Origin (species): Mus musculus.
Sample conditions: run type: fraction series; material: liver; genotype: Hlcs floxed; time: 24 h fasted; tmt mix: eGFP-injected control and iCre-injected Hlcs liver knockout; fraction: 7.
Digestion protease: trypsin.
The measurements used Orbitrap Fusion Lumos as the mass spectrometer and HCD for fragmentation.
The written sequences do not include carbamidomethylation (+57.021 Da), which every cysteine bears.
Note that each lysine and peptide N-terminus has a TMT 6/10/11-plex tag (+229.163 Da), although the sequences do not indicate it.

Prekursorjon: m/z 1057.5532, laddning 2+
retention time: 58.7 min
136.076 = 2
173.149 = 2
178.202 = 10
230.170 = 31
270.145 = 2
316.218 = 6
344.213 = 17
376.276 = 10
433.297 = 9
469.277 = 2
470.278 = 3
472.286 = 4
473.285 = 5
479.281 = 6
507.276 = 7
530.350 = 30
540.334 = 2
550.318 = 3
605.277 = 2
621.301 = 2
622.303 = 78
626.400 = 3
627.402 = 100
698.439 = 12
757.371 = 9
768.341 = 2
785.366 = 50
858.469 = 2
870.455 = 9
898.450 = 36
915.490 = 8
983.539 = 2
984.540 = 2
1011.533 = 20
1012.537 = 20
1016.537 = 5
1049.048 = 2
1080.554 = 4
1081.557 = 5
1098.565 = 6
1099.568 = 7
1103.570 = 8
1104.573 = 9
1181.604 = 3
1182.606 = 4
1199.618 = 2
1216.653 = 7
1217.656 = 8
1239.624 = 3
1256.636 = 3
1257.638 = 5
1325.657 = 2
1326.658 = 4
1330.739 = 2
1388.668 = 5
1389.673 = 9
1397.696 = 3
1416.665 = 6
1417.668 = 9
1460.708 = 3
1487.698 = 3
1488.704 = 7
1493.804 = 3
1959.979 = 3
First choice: NYDYILSTGCAPPGK
Confidence: 0.99
PTMs: only the fixed ones; Elemental formula: C89[13C]8H150N20[15N]2O28S; Explained intensity: 86%; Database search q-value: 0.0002; Observed mass: 2113.092 Da; Order not fixed by the main ion series: none
Assignments: 376.28 y1, 433.30 y2, 530.35 y3, 627.40 y4, 698.44 y5, 858.47 y6, 915.49 y7, 1016.54 y8, 1103.57 y9, 1216.65 y10, 344.21 b1, 507.28 b2, 622.30 b3, 785.37 b4, 898.45 b5, 1011.53 b6, 1098.57 b7, 1199.62 b8, 1256.64 b9, 1416.67 b10, 1487.70 b11, 605.28 b3-NH3, 768.34 b4-NH3, 1080.55 b7-H2O, 1181.60 b8-H2O, 316.22 a1, 479.28 a2, 757.37 a4, 870.46 a5, 983.54 a6, 1388.67 a10, 1049.05 precursor-NH3++, 136.08 imm. Y, 230.17 whole tag, 984.54 a6 13C, 1012.54 b6 13C, 1099.57 b7 13C, 1104.57 y9 13C, 1217.66 y10 13C, 1417.67 b10 13C